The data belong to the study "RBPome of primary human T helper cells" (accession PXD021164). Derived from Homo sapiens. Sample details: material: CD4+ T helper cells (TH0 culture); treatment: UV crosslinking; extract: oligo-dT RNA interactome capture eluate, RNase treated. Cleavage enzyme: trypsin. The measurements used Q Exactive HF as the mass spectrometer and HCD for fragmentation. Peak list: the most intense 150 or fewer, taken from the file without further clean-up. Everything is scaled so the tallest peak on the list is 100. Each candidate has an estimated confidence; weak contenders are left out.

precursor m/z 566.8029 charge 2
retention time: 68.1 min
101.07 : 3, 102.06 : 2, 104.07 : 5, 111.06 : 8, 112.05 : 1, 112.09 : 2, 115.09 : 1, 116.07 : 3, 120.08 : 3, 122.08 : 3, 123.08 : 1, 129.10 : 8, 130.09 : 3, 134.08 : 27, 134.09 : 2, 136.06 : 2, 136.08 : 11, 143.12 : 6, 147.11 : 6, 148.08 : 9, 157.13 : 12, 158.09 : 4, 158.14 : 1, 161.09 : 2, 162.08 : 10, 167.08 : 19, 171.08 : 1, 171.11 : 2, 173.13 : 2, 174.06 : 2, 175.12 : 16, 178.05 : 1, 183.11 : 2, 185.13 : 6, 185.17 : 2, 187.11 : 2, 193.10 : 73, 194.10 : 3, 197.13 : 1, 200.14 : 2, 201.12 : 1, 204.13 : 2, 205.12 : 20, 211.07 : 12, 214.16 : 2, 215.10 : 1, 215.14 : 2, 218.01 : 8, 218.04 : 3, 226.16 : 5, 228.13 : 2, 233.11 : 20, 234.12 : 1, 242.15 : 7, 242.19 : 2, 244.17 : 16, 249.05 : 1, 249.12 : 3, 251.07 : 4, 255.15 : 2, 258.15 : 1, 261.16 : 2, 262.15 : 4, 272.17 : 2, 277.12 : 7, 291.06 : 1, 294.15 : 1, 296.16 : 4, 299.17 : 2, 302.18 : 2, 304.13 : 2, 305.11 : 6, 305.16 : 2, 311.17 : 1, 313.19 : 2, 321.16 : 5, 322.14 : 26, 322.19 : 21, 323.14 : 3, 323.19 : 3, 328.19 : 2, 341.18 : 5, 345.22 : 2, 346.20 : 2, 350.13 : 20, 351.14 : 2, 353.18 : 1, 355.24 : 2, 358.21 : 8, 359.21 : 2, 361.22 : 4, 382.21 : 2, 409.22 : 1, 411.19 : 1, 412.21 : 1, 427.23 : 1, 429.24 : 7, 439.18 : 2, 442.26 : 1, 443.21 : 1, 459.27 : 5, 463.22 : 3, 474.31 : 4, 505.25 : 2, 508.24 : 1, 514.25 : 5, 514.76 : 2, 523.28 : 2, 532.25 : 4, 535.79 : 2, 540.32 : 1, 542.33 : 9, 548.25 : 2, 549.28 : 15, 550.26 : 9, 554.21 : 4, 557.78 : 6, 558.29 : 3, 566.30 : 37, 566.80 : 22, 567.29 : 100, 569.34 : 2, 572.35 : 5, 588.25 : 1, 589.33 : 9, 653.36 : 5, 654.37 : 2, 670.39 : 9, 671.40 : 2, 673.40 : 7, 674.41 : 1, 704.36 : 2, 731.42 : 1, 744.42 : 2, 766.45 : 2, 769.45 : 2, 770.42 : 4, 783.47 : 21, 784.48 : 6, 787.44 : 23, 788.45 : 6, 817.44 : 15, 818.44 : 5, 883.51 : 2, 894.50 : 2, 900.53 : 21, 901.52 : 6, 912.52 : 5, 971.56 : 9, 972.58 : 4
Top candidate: [Carbamidomethyl]-YELQLANPK
Confidence: moderate, 80%
Competing matches: YE[Carbamidomethyl]LQLANPK (very weak, 5%)
The site of the modification is ambiguous.
From protein: Pre-mRNA-processing-splicing factor 8 (PRPF8, Q6P2Q9) | Protein's organism: Homo sapiens | Observed mass: 1131.591 Da
Fragment assignments, assuming the first: 193.10 [a1] | 322.14 [a2] | 783.47 [y7] | 350.13 [b2] | 244.17 [y2] | 136.08 [immonium Y] | 670.39 [y6] | 542.33 [y5] | 358.21 [y3] | 129.10 [y1-H2O] | 429.24 [y4] | 784.48 [y7 M+1] | 147.11 [y1] | 341.18 [y3-NH3] | 653.36 [y6-NH3] | 912.52 [y8] | 226.16 [y2-H2O] | 463.22 [b3] | 558.29 [precursor-NH3++] | 130.09 [y1-NH3] | 101.07 [immonium Q] | 194.10 [a1 M+1] | 323.14 [a2 M+1] | 355.24 [internal-LQL] | 351.14 [b2 M+1] | 313.19 [internal-QLA] | 766.45 [y7-NH3] | 102.06 [immonium E] | 299.17 [internal-LAN] | 654.37 [y6-NH3 M+1] | 894.50 [y8-H2O] | 704.36 [b5] | 427.23 [internal-QLAN]